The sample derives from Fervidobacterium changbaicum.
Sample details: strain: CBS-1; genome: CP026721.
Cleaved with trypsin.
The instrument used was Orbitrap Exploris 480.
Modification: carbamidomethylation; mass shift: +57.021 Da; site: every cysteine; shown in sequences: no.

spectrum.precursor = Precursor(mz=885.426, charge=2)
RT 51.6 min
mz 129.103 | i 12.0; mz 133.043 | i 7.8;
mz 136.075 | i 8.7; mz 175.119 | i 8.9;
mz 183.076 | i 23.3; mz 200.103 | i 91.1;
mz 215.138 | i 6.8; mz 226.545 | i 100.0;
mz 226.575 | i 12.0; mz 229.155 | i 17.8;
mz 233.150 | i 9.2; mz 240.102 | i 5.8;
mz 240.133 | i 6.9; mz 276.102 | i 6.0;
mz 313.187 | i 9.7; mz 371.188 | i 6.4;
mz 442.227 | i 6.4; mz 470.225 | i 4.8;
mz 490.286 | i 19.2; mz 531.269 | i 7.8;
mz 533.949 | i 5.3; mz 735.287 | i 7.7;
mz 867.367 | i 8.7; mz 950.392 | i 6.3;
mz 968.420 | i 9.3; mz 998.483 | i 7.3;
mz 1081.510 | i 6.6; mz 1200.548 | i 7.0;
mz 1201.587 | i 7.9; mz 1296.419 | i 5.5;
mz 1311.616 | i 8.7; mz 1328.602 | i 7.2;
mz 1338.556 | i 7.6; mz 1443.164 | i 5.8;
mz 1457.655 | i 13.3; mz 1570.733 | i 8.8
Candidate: AQIEQTTSEYEKETL
Probability: 99%
PTMs: none | Chemical formula: C75H120N18O31 | Monoisotopic mass: 1768.8367 Da | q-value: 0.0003 | Organism: Fervidobacterium changbaicum | Peptide ends: one end was not made by the enzyme | Order taken from the database: A1-Q2, S8-E11, K12-E13, T14-L15
Annotation:
ion	m/z
b2	200.103
b2-NH3	183.076
y4	490.286
y12	1457.655
b3	313.187
y2	233.150
y13	1570.733
y11-NH3	1311.616
imm Y	136.075
y8	998.483
y11	1328.602
y10	1200.548
y2-H2O	215.138
y9-H2O	1081.510
b4	442.227
internal QIE	371.188